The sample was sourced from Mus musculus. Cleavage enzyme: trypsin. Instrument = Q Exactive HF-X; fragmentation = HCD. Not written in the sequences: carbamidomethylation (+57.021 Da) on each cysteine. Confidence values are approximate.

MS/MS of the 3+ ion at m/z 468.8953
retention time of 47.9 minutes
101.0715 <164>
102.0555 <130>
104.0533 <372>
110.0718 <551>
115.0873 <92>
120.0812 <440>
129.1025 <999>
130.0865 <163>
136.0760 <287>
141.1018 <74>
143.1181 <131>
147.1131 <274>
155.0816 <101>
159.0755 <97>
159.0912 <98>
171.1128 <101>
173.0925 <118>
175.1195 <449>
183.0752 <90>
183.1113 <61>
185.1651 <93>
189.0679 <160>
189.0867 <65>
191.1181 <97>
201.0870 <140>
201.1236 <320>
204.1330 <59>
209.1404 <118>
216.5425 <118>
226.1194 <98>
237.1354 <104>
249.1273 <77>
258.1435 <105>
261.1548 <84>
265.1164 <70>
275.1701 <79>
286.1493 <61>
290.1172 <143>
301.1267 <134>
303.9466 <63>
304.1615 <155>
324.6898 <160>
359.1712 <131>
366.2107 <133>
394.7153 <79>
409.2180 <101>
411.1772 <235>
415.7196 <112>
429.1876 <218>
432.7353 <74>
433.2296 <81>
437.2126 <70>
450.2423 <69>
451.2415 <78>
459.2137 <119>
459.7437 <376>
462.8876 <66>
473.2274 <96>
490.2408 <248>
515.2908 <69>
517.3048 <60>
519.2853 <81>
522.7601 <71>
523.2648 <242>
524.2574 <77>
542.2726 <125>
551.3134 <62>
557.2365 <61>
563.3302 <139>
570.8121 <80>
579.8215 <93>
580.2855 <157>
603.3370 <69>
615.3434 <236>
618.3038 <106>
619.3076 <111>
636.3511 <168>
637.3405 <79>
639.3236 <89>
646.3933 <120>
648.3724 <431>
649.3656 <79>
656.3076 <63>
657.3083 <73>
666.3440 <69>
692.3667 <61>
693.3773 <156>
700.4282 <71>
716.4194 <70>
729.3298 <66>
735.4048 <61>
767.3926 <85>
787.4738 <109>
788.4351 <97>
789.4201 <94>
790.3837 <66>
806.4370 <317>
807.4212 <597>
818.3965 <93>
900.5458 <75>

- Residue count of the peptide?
  11 residues.

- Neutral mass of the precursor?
  1403.664 Da [(m/z − 1.00728) × 3].

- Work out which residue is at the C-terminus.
  Arginine, i.e. R.

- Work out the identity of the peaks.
  m/z 175.12: y1
m/z 580.29: y4
m/z 359.17: y5²⁺
m/z 415.72: y6²⁺
m/z 473.23: y7²⁺
m/z 522.76: y8²⁺
m/z 557.24: b5-H2O
m/z 101.07: a1
m/z 462.89: precursor-H2O³⁺
m/z 104.05: imm M
m/z 110.07: imm H
m/z 136.08: imm Y

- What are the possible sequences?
  * QTMVDLHNQYR, probability 99%